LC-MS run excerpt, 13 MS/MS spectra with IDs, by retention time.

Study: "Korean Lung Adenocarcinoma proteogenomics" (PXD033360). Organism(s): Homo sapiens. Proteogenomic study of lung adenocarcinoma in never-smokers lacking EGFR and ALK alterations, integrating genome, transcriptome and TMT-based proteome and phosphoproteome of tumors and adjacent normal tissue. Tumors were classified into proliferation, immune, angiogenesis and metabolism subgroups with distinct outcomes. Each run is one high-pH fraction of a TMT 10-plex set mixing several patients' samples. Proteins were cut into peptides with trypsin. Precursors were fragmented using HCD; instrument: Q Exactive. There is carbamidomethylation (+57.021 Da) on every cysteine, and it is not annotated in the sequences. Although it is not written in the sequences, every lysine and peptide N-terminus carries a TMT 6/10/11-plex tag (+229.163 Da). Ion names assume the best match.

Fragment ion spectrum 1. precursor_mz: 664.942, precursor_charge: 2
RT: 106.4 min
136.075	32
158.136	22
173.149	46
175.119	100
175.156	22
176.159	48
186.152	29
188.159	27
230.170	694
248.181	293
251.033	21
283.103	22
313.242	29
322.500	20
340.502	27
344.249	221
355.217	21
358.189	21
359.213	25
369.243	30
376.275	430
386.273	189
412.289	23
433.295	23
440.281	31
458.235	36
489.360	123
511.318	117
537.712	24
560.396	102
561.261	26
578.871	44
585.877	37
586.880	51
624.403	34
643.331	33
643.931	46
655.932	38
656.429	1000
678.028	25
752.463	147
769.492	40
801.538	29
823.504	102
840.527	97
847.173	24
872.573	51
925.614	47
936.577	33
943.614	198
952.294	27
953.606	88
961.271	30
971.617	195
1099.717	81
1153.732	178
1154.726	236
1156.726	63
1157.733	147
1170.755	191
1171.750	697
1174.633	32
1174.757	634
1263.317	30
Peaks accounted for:
376.275 y1
489.360 y2
560.396 y3
801.538 y5
872.573 y6
943.614 y7
386.273 b1
769.492 b5
840.527 b6
953.606 b7
440.281 b2-NH3
511.318 b3-NH3
624.403 b4-NH3
752.463 b5-NH3
823.504 b6-NH3
936.577 b7-NH3
925.614 a7
655.932 precursor-H2O(2+)
656.429 precursor-NH3(2+)
230.170 cleaved tag
Rank 1: RAALQALK
Match confidence: very strong
Next best: none
Mods: only the fixed ones | Elemental formula: C54[13C]8H111N15[15N]2O14

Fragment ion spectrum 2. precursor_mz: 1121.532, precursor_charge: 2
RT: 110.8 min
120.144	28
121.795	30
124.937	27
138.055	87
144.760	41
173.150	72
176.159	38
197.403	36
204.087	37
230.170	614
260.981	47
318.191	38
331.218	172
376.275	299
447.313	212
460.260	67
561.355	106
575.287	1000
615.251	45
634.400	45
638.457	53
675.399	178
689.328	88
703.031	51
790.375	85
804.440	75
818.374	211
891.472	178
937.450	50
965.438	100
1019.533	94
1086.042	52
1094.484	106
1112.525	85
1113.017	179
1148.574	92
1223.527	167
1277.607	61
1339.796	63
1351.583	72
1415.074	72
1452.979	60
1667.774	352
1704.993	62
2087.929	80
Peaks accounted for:
376.275 y1
447.313 y2
561.355 y3
675.399 y4
804.440 y5
891.472 y6
1019.533 y8
1148.574 y9
1277.607 y10
1667.774 y14
331.218 b1
460.260 b2
575.287 b3
689.328 b5
818.374 b6
965.438 b7
1094.484 b8
1223.527 b9
1351.583 b11
790.375 a6
937.450 a7
1112.525 precursor-H2O(2+)
1113.017 precursor-NH3(2+)
230.170 cleaved tag
Rank 1: TEDGGEFEEGASENNAK
Match confidence: very strong
Next best: none
Mods: only the fixed ones | Elemental formula: C87[13C]8H146N22[15N]2O38

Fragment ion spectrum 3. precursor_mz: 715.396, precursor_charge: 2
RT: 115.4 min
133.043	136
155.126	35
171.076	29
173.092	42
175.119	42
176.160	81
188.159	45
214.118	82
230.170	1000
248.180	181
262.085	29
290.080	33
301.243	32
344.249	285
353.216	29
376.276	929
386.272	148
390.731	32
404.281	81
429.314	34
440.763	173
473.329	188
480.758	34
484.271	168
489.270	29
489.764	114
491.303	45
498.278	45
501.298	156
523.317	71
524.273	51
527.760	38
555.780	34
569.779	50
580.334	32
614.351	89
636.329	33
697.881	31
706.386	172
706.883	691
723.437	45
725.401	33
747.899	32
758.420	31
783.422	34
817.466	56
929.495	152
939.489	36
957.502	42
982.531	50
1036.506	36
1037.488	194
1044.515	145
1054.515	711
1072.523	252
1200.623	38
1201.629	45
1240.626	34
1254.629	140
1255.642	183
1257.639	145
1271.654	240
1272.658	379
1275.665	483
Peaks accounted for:
376.276 y1
491.303 y2
725.401 y4
929.495 y6
1044.515 y7
386.272 b1
501.298 b2
939.489 b6
1054.515 b7
527.760 b7(2+)
484.271 b2-NH3
1036.506 b7-H2O
1037.488 b7-NH3
706.386 precursor-H2O(2+)
706.883 precursor-NH3(2+)
230.170 cleaved tag
Rank 1: RDFGSFDK
Match confidence: strong
Next best: none
Mods: only the fixed ones | Elemental formula: C59[13C]8H102N14[15N]2O18

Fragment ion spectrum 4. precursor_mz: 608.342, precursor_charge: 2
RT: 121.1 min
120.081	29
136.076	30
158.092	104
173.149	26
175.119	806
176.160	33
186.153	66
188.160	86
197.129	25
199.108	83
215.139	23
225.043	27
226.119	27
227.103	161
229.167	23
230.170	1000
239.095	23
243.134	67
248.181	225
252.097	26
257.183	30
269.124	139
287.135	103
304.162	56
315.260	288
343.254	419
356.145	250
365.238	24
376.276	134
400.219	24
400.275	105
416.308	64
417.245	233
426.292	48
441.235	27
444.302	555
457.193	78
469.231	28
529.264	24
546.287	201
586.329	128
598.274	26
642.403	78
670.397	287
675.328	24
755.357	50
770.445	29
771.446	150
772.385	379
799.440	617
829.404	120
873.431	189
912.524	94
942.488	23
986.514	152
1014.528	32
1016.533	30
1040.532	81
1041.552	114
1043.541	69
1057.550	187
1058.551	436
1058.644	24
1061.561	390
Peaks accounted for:
175.119 y1
304.162 y2
417.245 y3
546.287 y4
675.328 y5
772.385 y6
873.431 y7
343.254 b1
444.302 b2
670.397 b4
799.440 b5
912.524 b6
158.092 y1-NH3
287.135 y2-NH3
400.219 y3-NH3
529.264 y4-NH3
755.357 y6-NH3
426.292 b2-H2O
315.260 a1
416.308 a2
642.403 a4
771.446 a5
199.108 internal-TP
215.139 internal-EI-CO
227.103 internal-PE
243.134 internal-EI
356.145 internal-PEE
457.193 internal-TPEE
469.231 internal-PEEI
598.274 internal-PEEIE
230.170 cleaved tag
Rank 1: LTPEEIER
Match confidence: strong
Next best: none
Mods: only the fixed ones | Elemental formula: C50[13C]4H91N12[15N]O18

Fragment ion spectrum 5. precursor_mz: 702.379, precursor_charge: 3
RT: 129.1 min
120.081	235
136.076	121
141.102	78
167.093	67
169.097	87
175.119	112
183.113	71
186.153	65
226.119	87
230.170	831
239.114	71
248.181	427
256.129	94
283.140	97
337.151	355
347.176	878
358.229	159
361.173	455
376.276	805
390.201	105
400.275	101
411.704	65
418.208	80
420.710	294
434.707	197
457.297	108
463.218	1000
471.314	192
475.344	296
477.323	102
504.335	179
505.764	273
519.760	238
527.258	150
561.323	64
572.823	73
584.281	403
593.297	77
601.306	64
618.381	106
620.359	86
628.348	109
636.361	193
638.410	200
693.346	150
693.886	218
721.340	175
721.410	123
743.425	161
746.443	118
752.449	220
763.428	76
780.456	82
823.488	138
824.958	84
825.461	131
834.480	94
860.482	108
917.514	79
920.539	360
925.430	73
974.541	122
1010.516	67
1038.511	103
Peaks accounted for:
376.276 y1
475.344 y2
638.410 y3
752.449 y4
823.488 y5
920.539 y6
390.201 b1
527.258 b2
584.281 b3
721.340 b4
361.173 b4(2+)
434.707 b5(2+)
925.430 b6
463.218 b6(2+)
1038.511 b7
519.760 b7(2+)
593.297 b8(2+)
693.346 a4
1010.516 a7
141.102 internal-PA-CO
169.097 internal-PA
283.140 internal-PAN
120.081 imm. F
136.076 imm. Y
230.170 cleaved tag
Rank 1: CHGHFGLFPANYVK
Match confidence: very strong
Next best: none
Mods: only the fixed ones | Elemental formula: C93[13C]8H147N23[15N]2O22S

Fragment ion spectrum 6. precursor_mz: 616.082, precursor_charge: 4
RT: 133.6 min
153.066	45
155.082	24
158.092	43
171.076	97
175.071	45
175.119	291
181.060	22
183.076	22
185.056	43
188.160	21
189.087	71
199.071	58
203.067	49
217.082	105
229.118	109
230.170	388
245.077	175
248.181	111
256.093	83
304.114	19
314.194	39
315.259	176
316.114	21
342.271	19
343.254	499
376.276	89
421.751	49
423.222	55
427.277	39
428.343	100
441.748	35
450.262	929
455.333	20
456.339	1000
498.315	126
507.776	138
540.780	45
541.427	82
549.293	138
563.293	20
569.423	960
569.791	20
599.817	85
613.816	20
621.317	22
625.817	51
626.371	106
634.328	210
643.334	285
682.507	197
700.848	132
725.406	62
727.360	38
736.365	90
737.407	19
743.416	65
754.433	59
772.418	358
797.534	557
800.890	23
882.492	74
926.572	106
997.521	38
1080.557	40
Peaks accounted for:
175.119 y1
421.751 y7(2+)
450.262 y8(2+)
507.776 y9(2+)
343.254 b1
456.339 b2
569.423 b3
682.507 b4
797.534 b5
926.572 b6
158.092 y1-NH3
314.194 y2-NH3
427.277 y3-NH3
498.315 y4-NH3
626.371 y5-NH3
754.433 y6-NH3
882.492 y8-NH3
441.748 y8-NH3(2+)
997.521 y9-NH3
549.293 y10-H2O(2+)
315.259 a1
428.343 a2
541.427 a3
175.071 internal-DS-CO
185.056 internal-DS-H2O
189.087 internal-TD-CO
199.071 internal-TD-H2O
203.067 internal-DS
217.082 internal-TD
229.118 internal-LD
245.077 internal-DE
316.114 internal-DEA
230.170 cleaved tag
Rank 1: IIILDEADSM(ox)TDGAQQALRR
Match confidence: strong
Next best: none
Mods: oxidation on M10 | Elemental formula: C100[13C]4H178N29[15N]O36S

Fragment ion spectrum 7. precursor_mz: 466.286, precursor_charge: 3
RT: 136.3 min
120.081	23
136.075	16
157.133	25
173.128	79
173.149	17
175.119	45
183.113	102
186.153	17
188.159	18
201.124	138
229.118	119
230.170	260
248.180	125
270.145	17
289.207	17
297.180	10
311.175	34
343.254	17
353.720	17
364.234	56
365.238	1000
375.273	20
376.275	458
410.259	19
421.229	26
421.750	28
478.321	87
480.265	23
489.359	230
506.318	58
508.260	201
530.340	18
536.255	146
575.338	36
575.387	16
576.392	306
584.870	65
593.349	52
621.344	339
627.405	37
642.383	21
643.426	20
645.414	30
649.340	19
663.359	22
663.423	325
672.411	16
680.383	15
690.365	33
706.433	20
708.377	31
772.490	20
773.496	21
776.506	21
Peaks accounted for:
376.275 y1
489.359 y2
576.392 y3
663.423 y4
776.506 y5
343.254 b1
621.344 b3
645.414 y4-H2O
593.349 a3
136.075 imm. Y
230.170 cleaved tag
Rank 1: LDYLSSLK
Match confidence: very strong
Next best: none
Mods: only the fixed ones | Elemental formula: C59[13C]8H111N11[15N]2O18

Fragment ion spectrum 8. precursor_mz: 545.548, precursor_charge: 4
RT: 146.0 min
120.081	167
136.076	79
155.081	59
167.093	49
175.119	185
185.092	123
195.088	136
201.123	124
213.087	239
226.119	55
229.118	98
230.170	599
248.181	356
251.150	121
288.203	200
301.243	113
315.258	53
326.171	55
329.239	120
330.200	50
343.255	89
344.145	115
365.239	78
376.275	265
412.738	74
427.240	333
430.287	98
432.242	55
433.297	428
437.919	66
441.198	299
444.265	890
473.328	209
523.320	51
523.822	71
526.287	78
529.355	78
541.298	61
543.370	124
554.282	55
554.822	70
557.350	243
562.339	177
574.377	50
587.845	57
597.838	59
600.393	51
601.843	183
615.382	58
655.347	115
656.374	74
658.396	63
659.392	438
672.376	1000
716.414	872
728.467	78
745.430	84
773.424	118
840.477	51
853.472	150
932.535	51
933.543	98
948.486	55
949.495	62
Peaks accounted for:
376.275 y1
433.297 y2
562.339 y3
659.392 y4
330.200 y4(2+)
716.414 y5
853.472 y6
427.240 y6(2+)
541.298 y8(2+)
597.838 y9(2+)
655.347 y10(2+)
329.239 b1
444.265 b2
557.350 b3
672.376 b4
773.424 b5
301.243 a1
529.355 a3
745.430 a5
155.081 internal-GP
167.093 internal-HG-CO
185.092 internal-PD-CO
195.088 internal-HG
201.123 internal-DI-CO
213.087 internal-PD
229.118 internal-DI
251.150 internal-IH
326.171 internal-PDI
344.145 internal-DID
441.198 internal-PDID
554.282 internal-PDIDI
230.170 cleaved tag
Rank 1: VDIDTPDIDIHGPEGK
Match confidence: very strong
Next best: none
Mods: only the fixed ones | Elemental formula: C90[13C]8H157N21[15N]2O32

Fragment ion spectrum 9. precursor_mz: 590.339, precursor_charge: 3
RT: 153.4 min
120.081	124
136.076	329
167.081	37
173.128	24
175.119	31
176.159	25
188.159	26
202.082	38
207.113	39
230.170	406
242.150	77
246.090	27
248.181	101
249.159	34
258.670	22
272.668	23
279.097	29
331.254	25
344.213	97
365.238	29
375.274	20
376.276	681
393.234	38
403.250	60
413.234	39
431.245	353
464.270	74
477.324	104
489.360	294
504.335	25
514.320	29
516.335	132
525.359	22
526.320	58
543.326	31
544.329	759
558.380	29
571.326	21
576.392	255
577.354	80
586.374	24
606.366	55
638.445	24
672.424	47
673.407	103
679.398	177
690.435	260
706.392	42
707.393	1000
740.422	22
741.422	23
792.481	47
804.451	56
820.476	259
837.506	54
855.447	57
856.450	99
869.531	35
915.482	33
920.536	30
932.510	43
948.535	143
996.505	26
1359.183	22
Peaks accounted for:
376.276 y1
489.360 y2
576.392 y3
690.435 y4
344.213 b1
431.245 b2
544.329 b3
707.393 b4
820.476 b5
948.535 b6
558.380 y3-H2O
672.424 y4-H2O
673.407 y4-NH3
804.451 y5-NH3
932.510 y6-NH3
413.234 b2-H2O
526.320 b3-H2O
403.250 a2
516.335 a3
679.398 a4
792.481 a5
920.536 a6
202.082 internal-NS
242.150 internal-LQ
246.090 internal-MN
136.076 imm. Y
230.170 cleaved tag
Rank 1: NSLYLQMNSLK
Match confidence: very strong
Next best: none
Mods: only the fixed ones | Elemental formula: C73[13C]8H135N17[15N]2O22S
Probably mixed in: YALYDASFETK, charge 3, m/z 589.32; its peaks: b2 464.270, y2 477.324, b3 577.354, y3 606.366, b4 740.422, b5 855.447

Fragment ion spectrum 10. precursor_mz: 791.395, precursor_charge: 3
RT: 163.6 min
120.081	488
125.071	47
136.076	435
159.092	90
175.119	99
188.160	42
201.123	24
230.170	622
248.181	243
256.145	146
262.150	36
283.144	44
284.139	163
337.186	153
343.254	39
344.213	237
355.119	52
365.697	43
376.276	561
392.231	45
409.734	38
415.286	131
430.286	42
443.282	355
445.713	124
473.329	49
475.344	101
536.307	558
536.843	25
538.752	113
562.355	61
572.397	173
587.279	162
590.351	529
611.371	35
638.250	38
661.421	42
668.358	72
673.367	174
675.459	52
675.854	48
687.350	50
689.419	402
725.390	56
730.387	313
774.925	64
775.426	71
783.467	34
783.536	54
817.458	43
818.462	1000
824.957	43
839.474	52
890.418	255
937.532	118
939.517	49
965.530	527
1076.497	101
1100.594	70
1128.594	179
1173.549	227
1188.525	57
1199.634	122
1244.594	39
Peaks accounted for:
376.276 y1
536.307 y2
673.367 y3
337.186 y3(2+)
730.387 y4
365.697 y4(2+)
890.418 y5
445.713 y5(2+)
1076.497 y6
538.752 y6(2+)
1173.549 y7
587.279 y7(2+)
1244.594 y8
344.213 b1
443.282 b2
590.351 b3
689.419 b4
818.462 b5
965.530 b6
1128.594 b7
1199.634 b8
415.286 a2
562.355 a3
661.421 a4
937.532 a6
1100.594 a7
256.145 internal-PW-CO
284.139 internal-PW
355.119 internal-CGH
638.250 internal-PWCGH
120.081 imm. F
136.076 imm. Y
159.092 imm. W
230.170 cleaved tag
Rank 1: NVFVEFYAPWCGHCK
Match confidence: very strong
Next best: none
Mods: only the fixed ones | Elemental formula: C105[13C]8H160N24[15N]2O26S2

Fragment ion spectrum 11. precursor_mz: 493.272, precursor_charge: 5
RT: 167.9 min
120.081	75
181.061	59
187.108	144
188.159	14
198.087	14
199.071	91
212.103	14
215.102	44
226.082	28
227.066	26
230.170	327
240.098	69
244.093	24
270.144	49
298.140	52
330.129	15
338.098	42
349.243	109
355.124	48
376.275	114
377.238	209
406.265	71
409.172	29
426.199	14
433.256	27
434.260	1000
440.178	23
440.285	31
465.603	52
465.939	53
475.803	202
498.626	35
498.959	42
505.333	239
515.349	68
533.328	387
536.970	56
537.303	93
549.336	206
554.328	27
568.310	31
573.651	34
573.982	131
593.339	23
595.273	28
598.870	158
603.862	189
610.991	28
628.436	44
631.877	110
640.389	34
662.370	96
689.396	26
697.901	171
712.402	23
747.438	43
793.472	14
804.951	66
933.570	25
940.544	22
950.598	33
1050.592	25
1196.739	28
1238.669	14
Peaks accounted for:
376.275 y1
440.285 y5(2+)
950.598 y6
475.803 y6(2+)
549.336 y7(2+)
1196.739 y8
598.870 y8(2+)
377.238 b1
434.260 b2
533.328 b3
662.370 b4
515.349 y2-NH3
628.436 y3-NH3
933.570 y6-NH3
349.243 a1
406.265 a2
505.333 a3
187.108 internal-DV-CO
215.102 internal-DV
244.093 internal-QD
330.129 internal-DVD
120.081 imm. F
230.170 cleaved tag
Rank 1: FGVEQDVDM(ox)VFASFIRK
Match confidence: strong
Next best: none
Mods: oxidation on M9 | Elemental formula: C107[13C]8H178N24[15N]2O31S

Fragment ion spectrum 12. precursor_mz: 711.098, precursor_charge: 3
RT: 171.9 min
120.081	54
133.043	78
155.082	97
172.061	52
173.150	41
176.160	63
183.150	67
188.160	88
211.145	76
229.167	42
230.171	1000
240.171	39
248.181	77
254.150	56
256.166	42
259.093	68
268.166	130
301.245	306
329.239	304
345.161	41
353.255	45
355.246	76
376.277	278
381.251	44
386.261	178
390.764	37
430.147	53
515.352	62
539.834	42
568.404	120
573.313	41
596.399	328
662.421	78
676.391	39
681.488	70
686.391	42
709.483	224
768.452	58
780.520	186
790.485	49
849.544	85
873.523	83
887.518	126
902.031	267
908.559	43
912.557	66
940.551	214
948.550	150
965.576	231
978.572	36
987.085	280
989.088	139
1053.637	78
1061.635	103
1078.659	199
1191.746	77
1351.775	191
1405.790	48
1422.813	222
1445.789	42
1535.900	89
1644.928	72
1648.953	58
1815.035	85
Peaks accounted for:
376.277 y1
908.559 y5
965.576 y6
1078.659 y7
539.834 y7(2+)
1191.746 y8
1351.775 y9
676.391 y9(2+)
1422.813 y10
1535.900 y11
768.452 y11(2+)
873.523 y13(2+)
902.031 y14(2+)
329.239 b1
386.261 b2
596.399 b4
709.483 b5
780.520 b6
940.551 b7
1053.637 b8
515.352 y2-NH3
662.421 y3-NH3
790.485 y4-NH3
948.550 y6-NH3
1061.635 y7-NH3
1405.790 y10-NH3
301.245 a1
568.404 a4
681.488 a5
912.557 a7
155.082 internal-GP
183.150 internal-PL-CO
211.145 internal-PL
268.166 internal-GPL
345.161 internal-LAC
381.251 internal-GPLL
120.081 imm. F
133.043 imm. C(cam)
230.171 cleaved tag
Rank 1: VGPLLACIIGTQFRK
Match confidence: very strong
Next best: none
Mods: only the fixed ones | Elemental formula: C92[13C]8H169N23[15N]2O23S

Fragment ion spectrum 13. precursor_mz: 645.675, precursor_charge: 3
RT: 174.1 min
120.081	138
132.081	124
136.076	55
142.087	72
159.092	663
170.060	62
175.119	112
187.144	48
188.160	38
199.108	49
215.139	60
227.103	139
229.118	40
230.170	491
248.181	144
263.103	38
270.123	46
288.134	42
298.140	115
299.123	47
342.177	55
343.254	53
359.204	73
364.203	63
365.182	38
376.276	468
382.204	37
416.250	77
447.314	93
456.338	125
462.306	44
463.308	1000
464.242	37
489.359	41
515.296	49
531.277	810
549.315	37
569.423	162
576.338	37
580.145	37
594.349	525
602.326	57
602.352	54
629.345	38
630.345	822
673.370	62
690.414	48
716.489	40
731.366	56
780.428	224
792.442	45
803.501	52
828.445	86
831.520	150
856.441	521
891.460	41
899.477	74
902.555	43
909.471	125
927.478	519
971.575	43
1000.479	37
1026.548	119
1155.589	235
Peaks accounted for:
376.276 y1
463.308 y2
594.349 y3
780.428 y4
909.471 y5
416.250 b1
531.277 b2
630.345 b3
856.441 b5
927.478 b6
1026.548 b7
1155.589 b8
576.338 y3-H2O
382.204 y4-NH3(2+)
891.460 y5-H2O
602.352 a3
828.445 a5
899.477 a6
199.108 internal-PE-CO
227.103 internal-PE
229.118 internal-VE
298.140 internal-PEA
159.092 imm. W
230.170 cleaved tag
Rank 1: WDVPEAVEWMSK
Match confidence: very strong
Next best: none
Mods: only the fixed ones | Elemental formula: C84[13C]8H137N17[15N]2O24S